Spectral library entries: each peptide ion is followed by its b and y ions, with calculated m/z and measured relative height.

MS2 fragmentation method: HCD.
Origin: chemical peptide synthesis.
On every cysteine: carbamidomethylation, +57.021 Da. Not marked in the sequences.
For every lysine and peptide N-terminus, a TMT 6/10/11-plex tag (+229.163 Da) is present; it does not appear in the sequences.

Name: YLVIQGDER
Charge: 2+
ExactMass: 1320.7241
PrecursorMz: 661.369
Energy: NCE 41
masses: [175.12, 304.16, 393.23, 476.21, 506.32, 604.27, 605.39, 717.35, 718.47, 816.42, 903.55, 929.51, 1018.58, 1147.62]
heights: [38, 100, 36, 3, 46, 4, 49, 6, 15, 7, 1, 12, 10, 5]
ion: ["y1", "y2", "b1", "y4", "b2", "y5", "b3", "y6", "b4", "y7", "b6", "y8", "b7", "b8"]

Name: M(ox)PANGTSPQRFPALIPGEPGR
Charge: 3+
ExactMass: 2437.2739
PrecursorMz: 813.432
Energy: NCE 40
masses: [175.12, 232.14, 306.66, 329.19, 377.21, 458.24, 515.26, 545.30, 612.31, 643.33, 655.37, 659.34, 716.36, 725.39, 767.93, 800.91, 811.44, 817.41, 838.48, 857.45, 861.97, 890.48, 904.44, 909.52, 947.50, 983.02, 1006.57, 1031.55, 1055.55, 1153.64, 1621.88]
heights: [33, 2, 2, 100, 15, 2, 4, 2, 54, 2, 3, 1, 1, 13, 11, 2, 19, 3, 6, 3, 2, 5, 4, 7, 5, 5, 46, 43, 1, 19, 1]
ion: ["y1", "y2", "y6^2", "y3", "b1", "y4", "y5", "b3", "y6", "b10^2", "y12^2", "b4", "b5", "y7", "y14^2", "b13^2", "y15^2", "b6", "y8", "b14^2", "y16^2", "y17^2", "b7", "y9", "y18^2", "y19^2", "y10", "y20^2", "b18^2", "y11", "y15"]

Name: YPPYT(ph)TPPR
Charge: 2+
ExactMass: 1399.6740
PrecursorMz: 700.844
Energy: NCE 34
masses: [175.12, 272.17, 369.22, 393.23, 470.27, 490.29, 504.73, 750.40, 1008.46]
heights: [18, 4, 43, 100, 25, 7, 4, 4, 5]
ion: ["y1", "y2", "y3", "b1", "y4", "b2", "y8^2", "b4", "y8"]

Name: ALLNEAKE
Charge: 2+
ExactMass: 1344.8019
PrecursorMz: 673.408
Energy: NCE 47
masses: [301.21, 414.29, 505.32, 527.38, 576.36, 641.42, 705.40, 770.46, 819.44, 841.50, 932.53, 1045.61]
heights: [100, 62, 15, 25, 16, 22, 5, 17, 7, 5, 4, 2]
ion: ["b1", "b2", "y2", "b3", "y3", "b4", "y4", "b5", "y5", "b6", "y6", "y7"]